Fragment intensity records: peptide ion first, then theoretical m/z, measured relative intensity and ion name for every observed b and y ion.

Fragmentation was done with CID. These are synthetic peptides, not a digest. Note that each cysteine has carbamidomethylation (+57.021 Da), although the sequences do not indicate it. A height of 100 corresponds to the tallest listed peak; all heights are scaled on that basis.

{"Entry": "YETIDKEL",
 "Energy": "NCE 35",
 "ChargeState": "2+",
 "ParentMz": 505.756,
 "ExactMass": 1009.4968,
 "mz": [261.145, 293.113, 359.703, 375.687, 389.239, 394.161, 424.224, 440.208, 617.350, 622.272, 718.398, 750.367, 847.441, 879.409],
 "ab": [1.8, 42.1, 1.8, 5.3, 5.3, 10.5, 3.5, 14.0, 28.1, 8.8, 100.0, 7.0, 3.5, 29.8],
 "assignment": ["y2", "b2", "y6^2", "b6^2", "y3", "b3", "y7^2", "b7^2", "y5", "b5", "y6", "b6", "y7", "b7"]}

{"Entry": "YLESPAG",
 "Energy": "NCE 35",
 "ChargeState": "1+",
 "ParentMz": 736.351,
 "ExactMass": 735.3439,
 "mz": [244.129, 277.155, 331.161, 406.197, 460.204, 493.229, 573.288, 590.282, 661.319],
 "ab": [62.0, 27.0, 45.0, 9.0, 16.0, 100.0, 5.0, 21.0, 58.0],
 "assignment": ["y3", "b2", "y4", "b3", "y5", "b4", "y6", "b5", "b6"]}

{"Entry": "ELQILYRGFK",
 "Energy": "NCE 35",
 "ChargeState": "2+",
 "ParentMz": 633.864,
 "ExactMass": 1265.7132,
 "mz": [243.134, 351.203, 371.193, 448.771, 484.277, 507.304, 512.801, 569.343, 597.361, 670.367, 783.451, 896.535, 916.525, 973.547, 1024.594, 1120.615],
 "ab": [5.9, 11.8, 26.5, 5.9, 14.7, 20.6, 52.9, 50.0, 5.9, 76.5, 100.0, 70.6, 11.8, 5.9, 23.5, 23.5],
 "assignment": ["b2", "y3", "b3", "y7^2", "b4", "y4", "y8^2", "y9^2", "b5", "y5", "y6", "y7", "b7", "b8", "y8", "b9"]}

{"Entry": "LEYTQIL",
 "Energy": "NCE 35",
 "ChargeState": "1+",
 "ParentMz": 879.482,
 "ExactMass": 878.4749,
 "mz": [373.245, 406.197, 474.292, 507.245, 635.304, 637.356, 748.388],
 "ab": [1.0, 4.0, 3.0, 3.0, 28.0, 9.0, 100.0],
 "assignment": ["y3", "b3", "y4", "b4", "b5", "y5", "b6"]}

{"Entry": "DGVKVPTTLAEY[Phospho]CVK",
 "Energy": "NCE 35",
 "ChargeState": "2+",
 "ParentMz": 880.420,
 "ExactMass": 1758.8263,
 "mz": [272.124, 400.219, 481.706, 499.287, 596.340, 631.280, 649.242, 680.815, 697.388, 744.862, 757.833, 778.284, 794.396, 798.436, 807.368, 822.907, 849.321, 911.520, 962.405, 982.557, 1063.453, 1111.599, 1164.501, 1261.553, 1354.629, 1360.622, 1488.717, 1613.728],
 "ab": [3.0, 6.0, 10.0, 24.0, 1.0, 2.0, 4.0, 2.0, 1.0, 11.0, 1.0, 3.0, 3.0, 3.0, 1.0, 44.0, 13.0, 3.0, 3.0, 2.0, 4.0, 3.0, 3.0, 100.0, 1.0, 17.0, 1.0, 2.0],
 "assignment": ["b3", "b4", "y7^2", "b5", "b6", "y10^2", "y4", "y11^2", "b7", "y12^2", "b13^2", "y5", "y13^2", "b8", "b14^2", "y14^2", "y6", "b9", "y7", "b10", "y8", "b11", "y9", "y10", "b12", "y11", "y12", "b14"]}

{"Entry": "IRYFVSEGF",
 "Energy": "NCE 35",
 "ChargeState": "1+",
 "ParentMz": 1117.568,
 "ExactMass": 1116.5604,
 "mz": [352.150, 433.256, 439.182, 538.251, 580.324, 679.393, 685.319, 766.425, 848.383, 895.467, 952.489, 1004.484],
 "ab": [1.0, 3.0, 2.0, 3.0, 8.0, 9.0, 1.0, 11.0, 2.0, 100.0, 23.0, 5.0],
 "assignment": ["y3", "b3", "y4", "y5", "b4", "b5", "y6", "b6", "y7", "b7", "b8", "y8"]}

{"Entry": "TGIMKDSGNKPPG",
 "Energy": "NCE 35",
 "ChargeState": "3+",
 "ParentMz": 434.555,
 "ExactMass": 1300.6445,
 "mz": [159.076, 270.145, 272.160, 398.240, 403.201, 450.233, 512.283, 515.753, 565.287, 569.304, 572.295, 600.806, 656.336, 771.363],
 "ab": [5.0, 4.0, 6.0, 2.0, 2.0, 6.0, 3.0, 100.0, 1.0, 2.0, 46.0, 21.0, 1.0, 2.0],
 "assignment": ["b2", "y3", "b3", "y4", "b4", "y9^2", "y5", "y10^2", "b11^2", "y6", "y11^2", "y12^2", "y7", "y8"]}

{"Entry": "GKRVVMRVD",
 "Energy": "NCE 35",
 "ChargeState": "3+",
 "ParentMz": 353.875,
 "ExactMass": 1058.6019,
 "mz": [134.045, 171.616, 186.124, 221.150, 233.113, 260.631, 270.684, 310.165, 336.205, 342.225, 389.214, 414.255, 437.750, 441.293, 463.789, 501.797, 520.255, 540.362, 619.323, 718.392],
 "ab": [4.8, 6.5, 3.2, 9.7, 3.2, 3.2, 24.2, 8.1, 27.4, 32.3, 21.0, 25.8, 87.1, 19.4, 14.5, 12.9, 100.0, 4.8, 12.9, 3.2],
 "assignment": ["y1", "b3^2", "b2", "b4^2", "y2", "y4^2", "b5^2", "y5^2", "b6^2", "b3", "y3", "b7^2", "y7^2", "b4", "b8^2", "y8^2", "y4", "b5", "y5", "y6"]}

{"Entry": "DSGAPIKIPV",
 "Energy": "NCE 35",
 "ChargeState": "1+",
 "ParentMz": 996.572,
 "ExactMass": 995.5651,
 "mz": [456.318, 541.262, 666.455, 669.357, 782.441, 879.493, 881.545],
 "ab": [1.0, 6.0, 2.0, 9.0, 100.0, 2.0, 5.0],
 "assignment": ["y4", "b6", "y6", "b7", "b8", "b9", "y9"]}

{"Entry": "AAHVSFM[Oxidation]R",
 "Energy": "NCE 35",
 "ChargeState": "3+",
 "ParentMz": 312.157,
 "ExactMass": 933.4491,
 "mz": [175.119, 233.624, 235.115, 278.631, 280.140, 322.154, 379.209, 396.695, 432.213, 466.241, 469.223],
 "ab": [20.0, 40.0, 33.3, 13.3, 26.7, 53.3, 6.7, 26.7, 100.0, 13.3, 33.3],
 "assignment": ["y1", "b5^2", "y3^2", "y4^2", "b3", "y2", "b4", "y6^2", "y7^2", "b5", "y3"]}

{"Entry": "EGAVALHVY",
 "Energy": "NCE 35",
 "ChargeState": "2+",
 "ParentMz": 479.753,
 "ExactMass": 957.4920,
 "mz": [182.081, 187.071, 258.108, 281.150, 351.203, 357.177, 386.721, 418.208, 428.214, 531.293, 541.298, 602.330, 678.357, 701.398, 772.435, 777.425, 829.457],
 "ab": [14.0, 1.0, 5.0, 4.0, 5.0, 7.0, 3.0, 21.0, 3.0, 46.0, 2.0, 100.0, 2.0, 7.0, 2.0, 7.0, 2.0],
 "assignment": ["y1", "b2", "b3", "y2", "y6^2", "b4", "y7^2", "y3", "b5", "y4", "b6", "y5", "b7", "y6", "y7", "b8", "y8"]}

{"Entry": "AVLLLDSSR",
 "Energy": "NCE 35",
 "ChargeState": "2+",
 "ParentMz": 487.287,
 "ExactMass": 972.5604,
 "mz": [171.113, 175.119, 262.151, 284.197, 349.183, 397.281, 402.235, 451.769, 464.210, 510.365, 577.294, 625.392, 690.378, 712.424, 799.456, 803.462],
 "ab": [16.0, 1.0, 6.0, 37.0, 12.0, 53.0, 53.0, 2.0, 69.0, 46.0, 100.0, 10.0, 54.0, 6.0, 2.0, 67.0],
 "assignment": ["b2", "y1", "y2", "b3", "y3", "b4", "y7^2", "y8^2", "y4", "b5", "y5", "b6", "y6", "b7", "b8", "y7"]}

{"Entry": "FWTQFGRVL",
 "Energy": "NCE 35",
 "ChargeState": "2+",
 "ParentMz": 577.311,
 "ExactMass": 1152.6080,
 "mz": [222.650, 231.170, 296.184, 334.155, 360.214, 387.271, 410.737, 435.203, 444.293, 462.230, 503.777, 511.764, 563.261, 591.361, 710.330, 719.420, 767.351, 820.468, 923.452, 1006.547, 1022.521],
 "ab": [2.0, 6.0, 6.0, 42.0, 6.0, 5.0, 6.0, 15.0, 34.0, 46.0, 100.0, 50.0, 19.0, 20.0, 38.0, 14.0, 6.0, 82.0, 25.0, 23.0, 5.0],
 "assignment": ["y4^2", "y2", "y5^2", "b2", "y6^2", "y3", "y7^2", "b3", "y4", "b7^2", "y8^2", "b8^2", "b4", "y5", "b5", "y6", "b6", "y7", "b7", "y8", "b8"]}